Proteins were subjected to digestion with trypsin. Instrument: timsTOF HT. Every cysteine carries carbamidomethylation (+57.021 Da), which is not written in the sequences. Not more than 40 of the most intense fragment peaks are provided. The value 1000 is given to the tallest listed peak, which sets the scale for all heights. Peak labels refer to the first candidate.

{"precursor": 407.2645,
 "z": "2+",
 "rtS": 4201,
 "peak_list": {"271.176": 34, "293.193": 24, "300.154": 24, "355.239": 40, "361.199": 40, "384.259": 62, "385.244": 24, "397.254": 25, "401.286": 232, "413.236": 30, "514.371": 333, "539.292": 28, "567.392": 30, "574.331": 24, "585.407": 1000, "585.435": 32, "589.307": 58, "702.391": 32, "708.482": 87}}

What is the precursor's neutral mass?
812.514 Da, found by subtracting 1.00728 from the m/z and multiplying the difference by 2.

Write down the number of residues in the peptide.
7 residues in total.

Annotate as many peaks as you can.
ion	m/z
y5	585.407
y4	514.371
y3	401.286
y3-NH3	384.259
y2-NH3	271.176
b4	413.236
a4	385.244
b3	300.154

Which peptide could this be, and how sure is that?
DLAILIR (0.90)